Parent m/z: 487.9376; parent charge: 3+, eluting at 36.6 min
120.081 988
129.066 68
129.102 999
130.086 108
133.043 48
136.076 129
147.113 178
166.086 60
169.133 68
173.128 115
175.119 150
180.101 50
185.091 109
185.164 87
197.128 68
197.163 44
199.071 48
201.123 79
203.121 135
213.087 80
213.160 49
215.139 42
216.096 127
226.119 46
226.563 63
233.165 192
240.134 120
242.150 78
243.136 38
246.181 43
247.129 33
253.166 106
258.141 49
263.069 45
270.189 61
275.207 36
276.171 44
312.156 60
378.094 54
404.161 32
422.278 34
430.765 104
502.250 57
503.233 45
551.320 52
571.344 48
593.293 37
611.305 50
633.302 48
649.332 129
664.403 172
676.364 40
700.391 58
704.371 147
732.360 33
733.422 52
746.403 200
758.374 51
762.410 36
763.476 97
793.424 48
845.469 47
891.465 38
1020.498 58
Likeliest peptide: KLTVEELC(+57.02)N(+0.98)KVK (highly likely)
Formula: C63H112N16O21S
Bond coverage: 6 of 11
Species: Fervidobacterium pennivorans
Residues the ladder does not order: K1-V4, C8-K10
Fragment ions:
120.081 988 ?
129.066 68 ?
129.102 999 y1-H2O
130.086 108 y1-NH3
133.043 48 imm C(cam)
136.076 129 ?
147.113 178 y1
166.086 60 ?
169.133 68 ?
173.128 115 ?
175.119 150 ?
180.101 50 ?
185.091 109 ?
185.164 87 ?
197.128 68 ?
197.163 44 ?
199.071 48 ?
201.123 79 ?
203.121 135 ?
213.087 80 ?
213.160 49 ?
215.139 42 ?
216.096 127 ?
226.119 46 ?
226.563 63 ?
233.165 192 ?
240.134 120 ?
242.150 78 ?
243.136 38 ?
246.181 43 y2
247.129 33 ?
253.166 106 ?
258.141 49 ?
263.069 45 ?
270.189 61 ?
275.207 36 ?
276.171 44 ?
312.156 60 ?
378.094 54 ?
404.161 32 ?
422.278 34 ?
430.765 104 ?
502.250 57 y8-NH3++
503.233 45 ?
551.320 52 ?
571.344 48 b5
593.293 37 ?
611.305 50 ?
633.302 48 ?
649.332 129 y5
664.403 172 ?
676.364 40 ?
700.391 58 b6
704.371 147 ?
732.360 33 ?
733.422 52 ?
746.403 200 ?
758.374 51 ?
762.410 36 y6
763.476 97 ?
793.424 48 ?
845.469 47 ?
891.465 38 y7
1020.498 58 y8

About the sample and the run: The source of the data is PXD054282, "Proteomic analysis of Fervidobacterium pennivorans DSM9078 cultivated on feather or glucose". Source species: Fervidobacterium pennivorans DSM 9078. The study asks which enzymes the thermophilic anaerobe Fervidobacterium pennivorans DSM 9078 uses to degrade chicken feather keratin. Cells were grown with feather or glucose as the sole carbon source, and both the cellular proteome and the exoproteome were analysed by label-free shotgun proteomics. Experimental condition: strain: DSM 9078; genome: CP003260. Proteolysis: trypsin. Mass spectrometer used: Orbitrap Exploris 480.